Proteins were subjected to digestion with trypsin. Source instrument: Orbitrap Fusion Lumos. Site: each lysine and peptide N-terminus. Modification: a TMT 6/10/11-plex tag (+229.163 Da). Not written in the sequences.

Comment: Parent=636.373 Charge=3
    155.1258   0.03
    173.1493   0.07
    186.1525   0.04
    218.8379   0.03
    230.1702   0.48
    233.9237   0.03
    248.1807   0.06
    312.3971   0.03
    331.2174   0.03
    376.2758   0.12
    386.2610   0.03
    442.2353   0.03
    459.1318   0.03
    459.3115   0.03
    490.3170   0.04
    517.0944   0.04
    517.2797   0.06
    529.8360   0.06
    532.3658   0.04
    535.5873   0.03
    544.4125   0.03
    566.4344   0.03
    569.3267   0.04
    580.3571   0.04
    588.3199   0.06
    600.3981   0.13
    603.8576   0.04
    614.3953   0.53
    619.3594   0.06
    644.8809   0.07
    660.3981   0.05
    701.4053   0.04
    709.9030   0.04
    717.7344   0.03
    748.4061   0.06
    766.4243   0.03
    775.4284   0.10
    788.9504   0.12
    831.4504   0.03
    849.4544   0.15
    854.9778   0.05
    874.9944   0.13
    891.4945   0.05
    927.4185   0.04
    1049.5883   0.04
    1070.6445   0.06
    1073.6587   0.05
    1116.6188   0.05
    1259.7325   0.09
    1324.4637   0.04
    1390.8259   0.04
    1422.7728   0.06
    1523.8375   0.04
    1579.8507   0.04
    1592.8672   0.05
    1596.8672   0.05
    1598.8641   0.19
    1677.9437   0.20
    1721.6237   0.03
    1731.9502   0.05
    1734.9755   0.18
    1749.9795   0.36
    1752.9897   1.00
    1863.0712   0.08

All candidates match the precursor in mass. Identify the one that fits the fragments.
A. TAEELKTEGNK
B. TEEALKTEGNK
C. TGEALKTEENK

TGEALKTEENK (C). The counts of b and y ions that match are 5 for A, 5 for B and 17 for C.

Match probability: 0.99
Annotated peaks: 230.1702 tag ion | 331.2174 b(1) | 376.2758 y(1) | 490.3170 y(2) | 517.2797 b(3) | 529.8360 b(6)^2 | 580.3571 b(7)^2 | 588.3199 b(4) | 603.8576 y(6)^2 | 619.3594 y(3) | 644.8809 b(8)^2 | 660.3981 y(7)^2 | 701.4053 b(5) | 748.4061 y(4) | 766.4243 b(10)^2 | 788.9504 y(10)^2 | 831.4504 y(5)-18 | 849.4544 y(5) | 1390.8259 y(8)